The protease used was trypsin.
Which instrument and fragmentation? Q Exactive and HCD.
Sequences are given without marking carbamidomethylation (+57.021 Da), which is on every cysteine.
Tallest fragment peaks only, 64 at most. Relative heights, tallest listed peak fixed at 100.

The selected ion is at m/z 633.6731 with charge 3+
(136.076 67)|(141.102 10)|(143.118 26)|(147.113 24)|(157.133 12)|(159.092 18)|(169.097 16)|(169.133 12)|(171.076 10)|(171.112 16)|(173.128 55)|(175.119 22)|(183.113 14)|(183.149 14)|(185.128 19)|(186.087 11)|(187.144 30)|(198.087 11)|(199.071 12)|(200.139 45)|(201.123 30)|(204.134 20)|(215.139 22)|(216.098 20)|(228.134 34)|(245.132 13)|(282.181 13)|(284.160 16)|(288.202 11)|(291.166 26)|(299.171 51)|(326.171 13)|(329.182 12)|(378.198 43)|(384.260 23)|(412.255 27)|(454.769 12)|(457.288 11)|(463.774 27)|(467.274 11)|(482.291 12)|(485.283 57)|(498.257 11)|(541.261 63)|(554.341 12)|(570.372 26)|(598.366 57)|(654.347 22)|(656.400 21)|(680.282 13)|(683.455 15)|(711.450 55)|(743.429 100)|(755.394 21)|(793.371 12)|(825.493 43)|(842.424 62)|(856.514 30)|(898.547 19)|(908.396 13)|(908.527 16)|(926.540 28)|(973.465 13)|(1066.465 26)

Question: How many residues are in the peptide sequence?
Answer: Its length is 17 residues.

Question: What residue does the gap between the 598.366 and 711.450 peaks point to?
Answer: Measured gap 113.084 versus residue mass 113.084: a match to leucine or isoleucine (L/I).

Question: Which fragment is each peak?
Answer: 136.076 is imm(Y); 147.113 is y(1); 187.144 is internal TI-CO; 198.087 is internal NT-H2O; 200.139 is internal LN-CO; 204.134 is y(2); 215.139 is internal TI; 216.098 is internal NT; 228.134 is internal LN; 291.166 is y(3); 329.182 is internal LNT; 378.198 is y(4); 454.769 is b(8)-H2O²⁺; 457.288 is a(4); 463.774 is b(8)²⁺; 467.274 is b(4)-H2O; 485.283 is b(4); 541.261 is y(5); 570.372 is a(5); 598.366 is b(5); 654.347 is y(6); 683.455 is a(6); 711.450 is b(6); 755.394 is y(7); 825.493 is b(7); 842.424 is y(8); 898.547 is a(8); 908.527 is b(8)-H2O; 926.540 is b(8); 973.465 is y(9)

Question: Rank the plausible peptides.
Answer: RLNTILNTMSTIYSSGK
Est. probability: 99%

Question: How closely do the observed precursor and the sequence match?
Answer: The error is +2.3 ppm relative to the theoretical m/z of 633.6717.